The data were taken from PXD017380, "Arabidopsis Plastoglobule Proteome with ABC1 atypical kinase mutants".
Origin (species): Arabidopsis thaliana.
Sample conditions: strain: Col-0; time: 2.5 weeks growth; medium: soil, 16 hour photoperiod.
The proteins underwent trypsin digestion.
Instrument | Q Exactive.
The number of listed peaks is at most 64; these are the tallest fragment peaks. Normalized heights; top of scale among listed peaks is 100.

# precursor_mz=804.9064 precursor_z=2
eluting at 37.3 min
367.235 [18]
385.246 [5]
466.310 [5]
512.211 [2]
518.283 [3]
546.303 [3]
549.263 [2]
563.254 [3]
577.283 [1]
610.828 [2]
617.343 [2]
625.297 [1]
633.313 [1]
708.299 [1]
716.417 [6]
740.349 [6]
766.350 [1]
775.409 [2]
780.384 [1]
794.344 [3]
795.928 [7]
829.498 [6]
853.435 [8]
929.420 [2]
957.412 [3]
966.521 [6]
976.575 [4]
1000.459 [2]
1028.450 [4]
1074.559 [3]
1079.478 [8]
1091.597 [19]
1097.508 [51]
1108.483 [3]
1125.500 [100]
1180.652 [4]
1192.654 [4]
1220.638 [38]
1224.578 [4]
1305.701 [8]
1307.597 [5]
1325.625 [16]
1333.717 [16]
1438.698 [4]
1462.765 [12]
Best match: AVITVPAYFNDS[Formyl]QR - moderate
Measured neutral mass: 1607.798 Da
Explained peaks:
794.34,y6
957.41,y7
1028.45,y8
1125.50,y9
563.25,y9(2+)
1224.58,y10
1325.63,y11
1438.70,y12
385.25,b4
1108.48,y9-NH3
1307.60,y11-H2O
367.24,b4-H2O
466.31,b5-H2O
708.30,internal PAYFND